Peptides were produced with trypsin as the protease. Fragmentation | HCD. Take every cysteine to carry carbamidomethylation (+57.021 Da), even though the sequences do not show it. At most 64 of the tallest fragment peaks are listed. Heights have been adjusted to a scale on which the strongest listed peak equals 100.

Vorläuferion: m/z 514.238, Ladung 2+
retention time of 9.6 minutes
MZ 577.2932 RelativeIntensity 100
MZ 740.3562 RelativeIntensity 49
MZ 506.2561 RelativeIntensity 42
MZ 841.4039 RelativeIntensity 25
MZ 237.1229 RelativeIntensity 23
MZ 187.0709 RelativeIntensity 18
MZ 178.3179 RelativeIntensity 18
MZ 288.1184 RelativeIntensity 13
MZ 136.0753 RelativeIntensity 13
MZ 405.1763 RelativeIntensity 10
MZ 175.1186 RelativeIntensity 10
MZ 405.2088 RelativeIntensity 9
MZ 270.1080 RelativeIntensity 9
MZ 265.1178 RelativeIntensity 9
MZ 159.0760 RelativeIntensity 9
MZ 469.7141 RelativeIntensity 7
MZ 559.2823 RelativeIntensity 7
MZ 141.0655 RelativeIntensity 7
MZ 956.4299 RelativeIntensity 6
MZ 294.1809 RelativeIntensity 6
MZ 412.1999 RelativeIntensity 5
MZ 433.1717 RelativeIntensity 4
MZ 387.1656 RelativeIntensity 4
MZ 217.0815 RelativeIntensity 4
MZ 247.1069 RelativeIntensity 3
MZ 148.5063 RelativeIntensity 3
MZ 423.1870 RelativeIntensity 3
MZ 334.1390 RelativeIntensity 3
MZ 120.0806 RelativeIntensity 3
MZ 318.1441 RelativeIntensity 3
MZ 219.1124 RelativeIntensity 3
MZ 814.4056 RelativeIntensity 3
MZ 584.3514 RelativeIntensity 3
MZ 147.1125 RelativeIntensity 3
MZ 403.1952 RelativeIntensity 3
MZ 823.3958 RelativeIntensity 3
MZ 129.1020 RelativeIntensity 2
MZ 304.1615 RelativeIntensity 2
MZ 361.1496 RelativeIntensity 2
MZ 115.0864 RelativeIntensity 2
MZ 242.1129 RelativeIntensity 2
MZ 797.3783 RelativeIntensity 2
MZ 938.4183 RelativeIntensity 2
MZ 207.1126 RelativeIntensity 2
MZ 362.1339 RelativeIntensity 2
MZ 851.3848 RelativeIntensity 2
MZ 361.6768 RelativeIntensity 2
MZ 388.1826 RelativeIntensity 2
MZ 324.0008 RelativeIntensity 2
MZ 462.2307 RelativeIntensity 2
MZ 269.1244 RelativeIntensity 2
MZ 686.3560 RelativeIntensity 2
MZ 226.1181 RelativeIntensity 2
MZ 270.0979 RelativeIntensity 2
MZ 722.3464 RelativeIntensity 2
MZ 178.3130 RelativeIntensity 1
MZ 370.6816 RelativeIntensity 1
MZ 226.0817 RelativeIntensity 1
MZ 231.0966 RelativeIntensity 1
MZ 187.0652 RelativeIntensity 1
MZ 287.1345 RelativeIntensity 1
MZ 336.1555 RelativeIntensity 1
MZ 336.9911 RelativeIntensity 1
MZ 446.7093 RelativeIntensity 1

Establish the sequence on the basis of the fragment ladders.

At charge 2+, a precursor m/z of 514.238 gives a neutral mass of 1026.461 Da.

y ladder as read from the C-terminus, with water plus a proton (19.018) as the base:
y1 175.1186: +156.1008 = R
y2 304.1615: +129.0429 = E
y3 405.2088: +101.0473 = T
y4 506.2561: +101.0473 = T
y5 577.2932: +71.0371 = A
y6 740.3562: +163.0630 = Y
y7 841.4039: +101.0477 = T
y8 956.4299: +115.0260 = D
Beyond the last y ion, up to the whole peptide (MH+): 71.04 = A

b series, reading in from the N-terminus, initial value a proton (1.007):
b(n) 187.0709: +186.0636 = a gap (could be W, or A + D, or E + G, in either order)
b(n) 288.1184: +101.0475 = T

The spectrum matches ADTYATTER, whose calculated mass is 1026.462 Da.

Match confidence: 0.99
Ion assignments: 136.0753 imm Y, 159.0760 a2, 175.1186 y1, 187.0709 b2, 217.0815 internal-DT, 231.0966 internal-TE, 237.1229 internal-TY-CO, 247.1069 internal-TY-H2O, 265.1178 internal-TY, 270.1080 b3-H2O, 287.1345 y2-NH3, 288.1184 b3, 304.1615 y2, 318.1441 internal-TYA-H2O, 336.1555 internal-TYA, 361.6768 y6-H2O^2, 370.6816 y6^2, 388.1826 y3-NH3, 405.2088 y3, 412.1999 y7-H2O^2, 433.1717 b4-H2O, 469.7141 y8-H2O^2, 506.2561 y4, 559.2823 y5-H2O, 577.2932 y5, 722.3464 y6-H2O, 740.3562 y6, 823.3958 y7-H2O, 841.4039 y7, 938.4183 y8-H2O, 956.4299 y8